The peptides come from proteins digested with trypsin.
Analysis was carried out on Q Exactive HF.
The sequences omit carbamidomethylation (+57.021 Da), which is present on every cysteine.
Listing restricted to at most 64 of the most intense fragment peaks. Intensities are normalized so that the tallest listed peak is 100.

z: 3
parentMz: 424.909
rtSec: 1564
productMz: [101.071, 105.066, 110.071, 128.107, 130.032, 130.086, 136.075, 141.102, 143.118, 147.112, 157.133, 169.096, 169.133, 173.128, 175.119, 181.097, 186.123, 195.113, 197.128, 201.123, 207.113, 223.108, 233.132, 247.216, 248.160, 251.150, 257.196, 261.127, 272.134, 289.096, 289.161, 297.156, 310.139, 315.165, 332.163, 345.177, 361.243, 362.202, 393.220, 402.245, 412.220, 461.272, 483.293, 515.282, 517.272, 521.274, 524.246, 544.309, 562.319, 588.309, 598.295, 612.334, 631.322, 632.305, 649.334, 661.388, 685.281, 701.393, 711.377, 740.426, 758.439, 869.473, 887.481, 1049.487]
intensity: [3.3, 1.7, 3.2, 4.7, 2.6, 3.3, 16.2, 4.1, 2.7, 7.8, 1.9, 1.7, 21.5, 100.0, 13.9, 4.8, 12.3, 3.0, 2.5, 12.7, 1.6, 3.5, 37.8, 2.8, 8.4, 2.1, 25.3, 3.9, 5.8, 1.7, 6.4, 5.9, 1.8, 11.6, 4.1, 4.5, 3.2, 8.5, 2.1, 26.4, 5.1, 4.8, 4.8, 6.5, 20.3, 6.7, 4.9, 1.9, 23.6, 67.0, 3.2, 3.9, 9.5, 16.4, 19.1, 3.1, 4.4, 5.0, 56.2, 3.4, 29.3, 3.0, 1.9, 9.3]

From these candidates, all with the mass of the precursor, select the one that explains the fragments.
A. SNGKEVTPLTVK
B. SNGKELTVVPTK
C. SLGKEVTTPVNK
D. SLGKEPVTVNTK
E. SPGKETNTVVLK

Select D (SLGKEPVTVNTK). A count of matched b and y ions gives 1 for A, 3 for B, 5 for C, 11 for D and 1 for E.

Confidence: firm, 99%
Marked peaks:
ion	m/z
y1	147.112
y2	248.160
y3	362.202
y4	461.272
y5	562.319
y6	661.388
y7	758.439
y8	887.481
b2	201.123
b5	515.282
b6	612.334
y1-NH3	130.086
y3-NH3	345.177
y5-H2O	544.309
y7-H2O	740.426
y8-H2O	869.473
a2	173.128
int(GKE-H2O)	297.156
int(GKE)	315.165
int(GKEP)	412.220
Probable second peptide in the scan: M(ox)IADINR, charge 2, m/z 424.72; its peaks: y1 175.119, b2 261.127, y2 289.161, b3 332.163, y3 402.245, y4 517.272, y5 588.309, y6 701.393